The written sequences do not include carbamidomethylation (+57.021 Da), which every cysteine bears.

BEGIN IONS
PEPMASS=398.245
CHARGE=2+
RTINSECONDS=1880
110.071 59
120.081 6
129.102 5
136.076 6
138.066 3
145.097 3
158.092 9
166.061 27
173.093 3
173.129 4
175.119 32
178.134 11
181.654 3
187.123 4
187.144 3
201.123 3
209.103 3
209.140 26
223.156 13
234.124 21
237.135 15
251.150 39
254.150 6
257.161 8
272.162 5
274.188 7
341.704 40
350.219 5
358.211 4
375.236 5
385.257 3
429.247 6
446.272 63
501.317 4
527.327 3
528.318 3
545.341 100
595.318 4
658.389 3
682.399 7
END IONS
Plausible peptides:
1) IHVATVR 99%
Modified residues: none; Molecular formula: C35H62N12O9; Share of listed intensity explained: 82%; Bond coverage: 6 of 6; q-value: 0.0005; Taxon: Mycobacterium tuberculosis; Order taken from the database: none
Fragment ions: Imm-H 110.071, AT-CO internal 145.097, y1-NH3 158.092, AT internal 173.093, TV-CO internal 173.129, y1 175.119, TV internal 201.123, HV-CO internal 209.140, a2 223.156, HV internal 237.135, b2 251.150, VAT-H2O internal 254.150, y2-NH3 257.161, VAT internal 272.162, y2 274.188, y6 2+ 341.704, b3 350.219, y3-NH3 358.211, y3 375.236, y4-NH3 429.247, y4 446.272, y5-H2O 527.327, y5-NH3 528.318, y5 545.341, y6 682.399

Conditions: Source species: Mycobacterium tuberculosis H37Rv. The sample was digested using trypsin. Acquisition was done on Orbitrap Eclipse.